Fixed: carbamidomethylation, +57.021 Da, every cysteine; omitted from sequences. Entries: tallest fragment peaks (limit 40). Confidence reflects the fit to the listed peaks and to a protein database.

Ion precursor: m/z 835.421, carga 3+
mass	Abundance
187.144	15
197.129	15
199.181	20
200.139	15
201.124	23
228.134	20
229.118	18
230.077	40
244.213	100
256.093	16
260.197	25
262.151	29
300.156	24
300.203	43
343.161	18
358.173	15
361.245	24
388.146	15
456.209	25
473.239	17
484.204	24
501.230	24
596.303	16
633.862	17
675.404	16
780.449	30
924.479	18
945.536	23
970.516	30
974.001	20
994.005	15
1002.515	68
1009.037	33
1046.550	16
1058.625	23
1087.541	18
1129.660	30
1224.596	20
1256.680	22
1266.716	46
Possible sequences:
1) GTDNLGSAEM[+15.9949]FVHALNGVSNITLK - high, 90%
Bonds covered: 10 of 23 | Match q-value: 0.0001 | Observed mass: 2503.241 Da | Stretches of unproven order: G1-N4, S7-V12, N16-V18, S19-I21, L23-K24
Matched peaks: 260.197: y2, 361.245: y3, 675.404: y6, 945.536: y9, 1058.625: y10, 1129.660: y11, 1266.716: y12, 633.862: y12 2+, 974.001: y18 2+, 1002.515: y19 2+, 388.146: b4, 501.230: b5, 970.516: y19-CH4SO 2+, 994.005: y19-NH3 2+, 256.093: b3-H2O, 484.204: b5-NH3, 473.239: a5, 358.173: internal NGVS
Probable second peptide in the scan: IGGDGVYEFDILHYAGTVTYNAK (3+, m/z 835.08): 228.134: b3, 343.161: b4, 596.303: y5, 924.479: y9, 1087.541: y10, 1224.596: y11

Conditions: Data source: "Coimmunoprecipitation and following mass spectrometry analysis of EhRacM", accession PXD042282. The biological source of the sample is Entamoeba histolytica HM-1:IMSS. Sample conditions: strain: HM-1:IMSS; material: trophozoites; genotype: empty vector (pEhEx-HA mock); treatment: DSP crosslinking; medium: BIS medium; extract: anti-HA co-immunoprecipitation eluate. enzyme=trypsin. The experiment used Orbitrap Fusion Lumos as its mass spectrometer.